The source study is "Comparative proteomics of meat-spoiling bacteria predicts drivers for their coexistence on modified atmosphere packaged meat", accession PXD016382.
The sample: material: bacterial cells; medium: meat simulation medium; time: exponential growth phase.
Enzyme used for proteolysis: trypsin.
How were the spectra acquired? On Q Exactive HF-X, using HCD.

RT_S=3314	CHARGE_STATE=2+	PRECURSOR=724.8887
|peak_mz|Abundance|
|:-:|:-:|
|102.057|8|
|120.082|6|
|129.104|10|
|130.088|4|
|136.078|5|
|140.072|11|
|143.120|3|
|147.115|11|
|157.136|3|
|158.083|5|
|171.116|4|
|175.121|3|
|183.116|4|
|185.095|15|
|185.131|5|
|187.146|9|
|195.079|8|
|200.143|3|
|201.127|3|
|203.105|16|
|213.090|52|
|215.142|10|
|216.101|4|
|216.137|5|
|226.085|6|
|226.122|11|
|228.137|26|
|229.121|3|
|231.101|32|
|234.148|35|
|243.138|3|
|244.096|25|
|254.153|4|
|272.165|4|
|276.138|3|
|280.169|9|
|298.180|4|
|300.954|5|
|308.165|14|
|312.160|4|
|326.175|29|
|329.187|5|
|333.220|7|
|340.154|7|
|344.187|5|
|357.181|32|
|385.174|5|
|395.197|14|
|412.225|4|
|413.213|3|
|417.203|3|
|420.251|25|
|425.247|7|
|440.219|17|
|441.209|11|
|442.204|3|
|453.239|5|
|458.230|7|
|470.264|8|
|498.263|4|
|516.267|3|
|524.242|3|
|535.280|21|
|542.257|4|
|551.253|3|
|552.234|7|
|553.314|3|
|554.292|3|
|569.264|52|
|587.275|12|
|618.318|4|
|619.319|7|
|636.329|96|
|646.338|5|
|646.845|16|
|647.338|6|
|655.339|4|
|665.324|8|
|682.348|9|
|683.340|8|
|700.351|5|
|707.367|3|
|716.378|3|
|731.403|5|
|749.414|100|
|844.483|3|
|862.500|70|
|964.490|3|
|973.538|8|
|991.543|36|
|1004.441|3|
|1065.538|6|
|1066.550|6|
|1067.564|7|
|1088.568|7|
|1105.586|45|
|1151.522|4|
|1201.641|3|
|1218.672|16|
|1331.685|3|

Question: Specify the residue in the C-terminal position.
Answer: Lysine (K).

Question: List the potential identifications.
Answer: ETLNELITDSVSK
How sure: 99%
Alternatives: none in contention

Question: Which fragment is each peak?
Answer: 147.12 [y1] | 234.15 [y2] | 333.22 [y3] | 420.25 [y4] | 535.28 [y5] | 636.33 [y6] | 749.41 [y7] | 862.50 [y8] | 991.54 [y9] | 1105.59 [y10] | 1218.67 [y11] | 231.10 [b2] | 344.19 [b3] | 458.23 [b4] | 587.28 [b5] | 129.10 [y1-H2O] | 130.09 [y1-NH3] | 216.14 [y2-H2O] | 618.32 [y6-H2O] | 731.40 [y7-H2O] | 844.48 [y8-H2O] | 973.54 [y9-H2O] | 1088.57 [y10-NH3] | 1201.64 [y11-NH3] | 213.09 [b2-H2O] | 326.18 [b3-H2O] | 440.22 [b4-H2O] | 441.21 [b4-NH3] | 569.26 [b5-H2O] | 682.35 [b6-H2O] | 683.34 [b6-NH3] | 102.06 [a1] | 203.11 [a2] | 716.38 [p-NH3^2] | 187.15 [internal TL-CO] | 200.14 [internal LN-CO] | 215.14 [internal TL] | 216.10 [internal NE-CO] | 226.09 [internal NE-H2O] | 228.14 [internal LN] | 243.14 [internal EL] | 244.10 [internal NE] | 329.19 [internal TLN] | 357.18 [internal LNE] | 417.20 [internal ITDS] | 470.26 [internal LNEL]

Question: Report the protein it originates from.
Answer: Uncharacterized protein (CKN69_11470, A0A2R8A1N8, Carnobacterium divergens), residues 35 to 47 (other genes whose proteins hold it: 1).

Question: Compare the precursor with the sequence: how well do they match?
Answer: Expected m/z 724.8776; deviation +15.3 ppm.